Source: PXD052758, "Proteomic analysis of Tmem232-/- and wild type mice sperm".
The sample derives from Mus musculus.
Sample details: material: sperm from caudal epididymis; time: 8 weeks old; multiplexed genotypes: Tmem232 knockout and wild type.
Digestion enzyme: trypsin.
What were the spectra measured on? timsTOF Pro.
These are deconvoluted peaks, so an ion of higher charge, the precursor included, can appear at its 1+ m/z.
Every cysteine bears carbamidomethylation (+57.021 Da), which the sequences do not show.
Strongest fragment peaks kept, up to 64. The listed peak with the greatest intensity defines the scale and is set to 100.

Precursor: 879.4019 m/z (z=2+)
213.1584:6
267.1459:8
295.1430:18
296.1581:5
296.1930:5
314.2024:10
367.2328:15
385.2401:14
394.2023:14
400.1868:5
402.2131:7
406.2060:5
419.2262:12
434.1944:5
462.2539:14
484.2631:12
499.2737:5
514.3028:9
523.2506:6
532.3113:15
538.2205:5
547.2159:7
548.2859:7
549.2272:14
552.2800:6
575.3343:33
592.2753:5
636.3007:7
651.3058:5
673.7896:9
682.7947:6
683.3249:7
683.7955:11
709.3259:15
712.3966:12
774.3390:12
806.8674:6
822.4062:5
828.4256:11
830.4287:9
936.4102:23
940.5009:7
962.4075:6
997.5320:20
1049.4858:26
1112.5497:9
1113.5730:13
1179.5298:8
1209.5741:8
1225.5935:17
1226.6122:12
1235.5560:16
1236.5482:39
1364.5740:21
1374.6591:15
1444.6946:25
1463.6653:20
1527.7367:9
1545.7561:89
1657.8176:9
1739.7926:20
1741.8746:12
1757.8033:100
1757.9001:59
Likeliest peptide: FFVEGELYCETHAR
Estimated confidence: 0.85
Competing matches: other (confidence 0.15)
Molecular formula: C79H112N20O24S
Calculated mass: 1756.7879 Da
Mass error: +0.8 ppm
Matched intensity: 29%
Observed mass: 1756.789 Da
Order not shown by the fragments: G5-E6, Y8-E10, T11-R14
Annotated peaks: 484.2631 (y4) | 936.4102 (y7) | 1049.4858 (y8) | 1235.5560 (y10) | 1364.5740 (y11) | 682.7947 (y11^2) | 1463.6653 (y12) | 295.1430 (b2) | 523.2506 (b4) | 709.3259 (b6) | 822.4062 (b7) | 673.7896 (y11-18^2) | 267.1459 (a2) | 1757.8033 (prec)